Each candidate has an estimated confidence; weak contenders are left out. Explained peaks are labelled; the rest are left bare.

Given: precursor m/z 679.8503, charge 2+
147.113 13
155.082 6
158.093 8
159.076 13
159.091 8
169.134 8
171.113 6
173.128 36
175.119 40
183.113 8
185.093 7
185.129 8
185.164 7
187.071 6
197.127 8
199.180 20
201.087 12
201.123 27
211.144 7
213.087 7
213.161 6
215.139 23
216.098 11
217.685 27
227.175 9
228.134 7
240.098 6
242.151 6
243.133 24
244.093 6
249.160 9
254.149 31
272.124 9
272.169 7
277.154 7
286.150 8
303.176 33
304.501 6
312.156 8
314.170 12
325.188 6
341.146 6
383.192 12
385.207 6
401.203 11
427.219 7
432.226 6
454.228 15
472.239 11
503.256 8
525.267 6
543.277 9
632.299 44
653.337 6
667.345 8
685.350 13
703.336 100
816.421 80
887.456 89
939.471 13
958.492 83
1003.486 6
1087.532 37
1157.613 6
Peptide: no reliable match
Observed mass: 1357.686 Da

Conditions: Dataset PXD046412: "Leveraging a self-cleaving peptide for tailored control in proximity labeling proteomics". Sample from Homo sapiens. Conditions of this sample: material: cells; extract: streptavidin pull-down of biotinylated proteins. Proteolysis was carried out with trypsin. Instrument = Q Exactive HF. The peak lists were processed by MaxQuant, which moves fragments of known charge to their 1+ m/z.